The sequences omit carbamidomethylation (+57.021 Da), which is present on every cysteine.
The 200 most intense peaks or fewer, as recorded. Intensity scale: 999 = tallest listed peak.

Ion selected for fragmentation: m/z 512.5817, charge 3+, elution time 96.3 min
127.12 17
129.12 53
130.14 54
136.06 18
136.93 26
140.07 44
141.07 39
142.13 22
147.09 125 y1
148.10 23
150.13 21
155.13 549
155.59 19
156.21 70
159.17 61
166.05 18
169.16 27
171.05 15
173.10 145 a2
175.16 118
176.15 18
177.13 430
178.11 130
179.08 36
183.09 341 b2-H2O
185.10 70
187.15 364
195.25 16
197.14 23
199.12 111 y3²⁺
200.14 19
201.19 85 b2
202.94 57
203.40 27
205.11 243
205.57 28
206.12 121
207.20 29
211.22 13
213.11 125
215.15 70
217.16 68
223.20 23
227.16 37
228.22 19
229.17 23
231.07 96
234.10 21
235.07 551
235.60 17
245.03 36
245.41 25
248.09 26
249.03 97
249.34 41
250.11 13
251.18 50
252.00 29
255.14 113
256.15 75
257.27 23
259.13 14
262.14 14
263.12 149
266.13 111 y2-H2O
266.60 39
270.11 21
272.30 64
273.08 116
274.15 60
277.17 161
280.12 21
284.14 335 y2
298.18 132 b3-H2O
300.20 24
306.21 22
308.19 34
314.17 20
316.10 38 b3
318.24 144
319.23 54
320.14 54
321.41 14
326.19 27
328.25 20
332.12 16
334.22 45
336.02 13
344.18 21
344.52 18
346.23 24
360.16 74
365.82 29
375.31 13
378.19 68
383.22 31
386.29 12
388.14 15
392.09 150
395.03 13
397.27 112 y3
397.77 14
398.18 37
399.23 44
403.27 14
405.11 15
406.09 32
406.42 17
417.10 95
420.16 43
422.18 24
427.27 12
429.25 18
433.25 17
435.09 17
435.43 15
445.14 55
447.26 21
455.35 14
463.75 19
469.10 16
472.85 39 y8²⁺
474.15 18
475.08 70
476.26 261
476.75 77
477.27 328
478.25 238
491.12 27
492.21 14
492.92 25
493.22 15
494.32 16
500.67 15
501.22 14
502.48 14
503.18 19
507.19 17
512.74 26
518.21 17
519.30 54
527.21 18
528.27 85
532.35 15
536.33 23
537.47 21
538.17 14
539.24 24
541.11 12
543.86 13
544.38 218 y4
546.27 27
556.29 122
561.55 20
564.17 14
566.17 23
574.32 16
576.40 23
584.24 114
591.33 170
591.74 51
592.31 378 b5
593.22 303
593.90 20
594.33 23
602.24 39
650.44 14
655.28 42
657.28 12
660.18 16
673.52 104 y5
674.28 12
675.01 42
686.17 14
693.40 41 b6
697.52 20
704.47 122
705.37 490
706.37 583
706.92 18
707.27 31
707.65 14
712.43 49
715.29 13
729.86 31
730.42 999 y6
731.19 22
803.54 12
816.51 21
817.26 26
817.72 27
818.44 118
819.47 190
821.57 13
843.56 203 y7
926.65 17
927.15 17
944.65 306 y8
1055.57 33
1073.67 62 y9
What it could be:
1) EADFETIGEFLHK 99%
Modified residues: none | Mass error: -4.6 ppm | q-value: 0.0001 | Protein match: Serine hydroxymethyltransferase (AB1Y20_004229, A0AB34J648) | Organism: Prymnesium parvum | Measured neutral mass: 1534.723 Da | Order not fixed by the main ion series: E1-A2

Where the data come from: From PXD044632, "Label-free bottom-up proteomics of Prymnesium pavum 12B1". The origin of the sample is Prymnesium parvum. Sample conditions: strain: 12B1; material: lyophilized cell pellet; extract: tryptic peptides (urea/SDS lysate). Enzyme: trypsin. Peptides were fragmented with HCD and the spectra were recorded on Orbitrap Fusion. Fragment m/z values are accurate only to about 0.5.